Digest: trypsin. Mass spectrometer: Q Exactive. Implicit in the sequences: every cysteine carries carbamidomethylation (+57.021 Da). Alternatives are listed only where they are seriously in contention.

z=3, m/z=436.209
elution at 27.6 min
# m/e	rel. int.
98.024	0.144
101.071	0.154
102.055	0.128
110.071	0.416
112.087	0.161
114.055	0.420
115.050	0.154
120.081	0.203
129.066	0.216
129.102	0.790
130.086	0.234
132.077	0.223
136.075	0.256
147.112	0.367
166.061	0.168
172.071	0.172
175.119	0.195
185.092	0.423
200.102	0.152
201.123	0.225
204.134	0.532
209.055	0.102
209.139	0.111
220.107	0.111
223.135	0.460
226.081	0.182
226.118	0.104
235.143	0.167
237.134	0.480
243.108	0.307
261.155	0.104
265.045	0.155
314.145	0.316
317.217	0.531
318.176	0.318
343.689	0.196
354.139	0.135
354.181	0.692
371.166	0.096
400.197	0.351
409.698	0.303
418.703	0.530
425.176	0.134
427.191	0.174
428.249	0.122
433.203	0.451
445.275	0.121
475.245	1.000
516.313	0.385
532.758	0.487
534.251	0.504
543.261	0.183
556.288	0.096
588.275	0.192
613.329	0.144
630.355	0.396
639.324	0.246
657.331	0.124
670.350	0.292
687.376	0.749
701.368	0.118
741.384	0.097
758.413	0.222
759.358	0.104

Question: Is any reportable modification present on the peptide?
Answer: No modification to report.

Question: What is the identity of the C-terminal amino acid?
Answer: Arginine (R).

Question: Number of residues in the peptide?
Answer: A total of 10 residues.

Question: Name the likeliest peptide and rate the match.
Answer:
1. NQDLEFDRNR, probability 99%

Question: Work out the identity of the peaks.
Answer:
- y1, 175.119
- y3^2, 223.135
- y5^2, 354.181
- y6^2, 418.703
- y7^2, 475.245
- y8^2, 532.758
- b2, 243.108
- y4-17, 543.261
- y6-18^2, 409.698
- y9-17^2, 588.275
- b2-17, 226.081
- Imm-Q, 101.071
- Imm-E, 102.055
- Imm-R-17, 112.087
- Imm-F, 120.081

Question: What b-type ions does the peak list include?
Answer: b2.

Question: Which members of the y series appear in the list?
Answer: y1, y3, y5, y6, y7 and y8.